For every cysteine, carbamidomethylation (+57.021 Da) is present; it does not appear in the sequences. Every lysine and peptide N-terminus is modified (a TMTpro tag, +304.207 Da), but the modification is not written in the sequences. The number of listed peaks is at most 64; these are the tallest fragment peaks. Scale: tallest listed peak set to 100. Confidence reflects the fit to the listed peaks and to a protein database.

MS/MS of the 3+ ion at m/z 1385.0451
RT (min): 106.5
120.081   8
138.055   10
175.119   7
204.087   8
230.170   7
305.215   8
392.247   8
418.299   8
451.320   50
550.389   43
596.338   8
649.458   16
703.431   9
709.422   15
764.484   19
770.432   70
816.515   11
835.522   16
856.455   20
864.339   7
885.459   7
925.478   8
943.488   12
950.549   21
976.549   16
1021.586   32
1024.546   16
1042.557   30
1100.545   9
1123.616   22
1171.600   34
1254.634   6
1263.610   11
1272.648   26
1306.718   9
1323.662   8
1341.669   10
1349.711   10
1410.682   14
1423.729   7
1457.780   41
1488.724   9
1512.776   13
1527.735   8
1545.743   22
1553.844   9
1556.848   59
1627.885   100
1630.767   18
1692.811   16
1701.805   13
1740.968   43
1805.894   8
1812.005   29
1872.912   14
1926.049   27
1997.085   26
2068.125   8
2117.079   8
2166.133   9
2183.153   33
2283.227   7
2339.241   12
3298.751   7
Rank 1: FDKEEEAVAIANAADVGLAGYFYSQDPAQIWR, probability 99%
Chemical formula: C177[13C]14H284N42[15N]4O57; Error: +1.1 ppm; Backbone bonds with an ion: 18 of 31; Protein match: Succinate-semialdehyde dehydrogenase, mitochondrial (Aldh5a1, P51650); Residues: 437-468; Organism: Rattus norvegicus; Observed mass: 4152.113 Da; Stretches of unproven order: F1-A7, V16-G17, G20-Y21, S24-Q25, P27-W31
Peaks accounted for: {"175.119": "y1", "770.432": "y6", "885.459": "y7", "1100.545": "y9", "1263.610": "y10", "1410.682": "y11", "1630.767": "y13", "1701.805": "y14", "1457.780": "b7", "1556.848": "b8", "1627.885": "b9", "1740.968": "b10", "1812.005": "b11", "1926.049": "b12", "1997.085": "b13", "2068.125": "b14", "2183.153": "b15", "2339.241": "b17", "2166.133": "b15-NH3", "120.081": "imm F", "305.215": "tag ion"}

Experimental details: The specimen is from Rattus norvegicus. Experimental condition: material: hippocampus; time: young adult (8 weeks old at start); tmt mix: ethanol gavage and water gavage rats; fraction: 2. Peptides were generated by digestion with trypsin. Spectrometer: Q Exactive HF.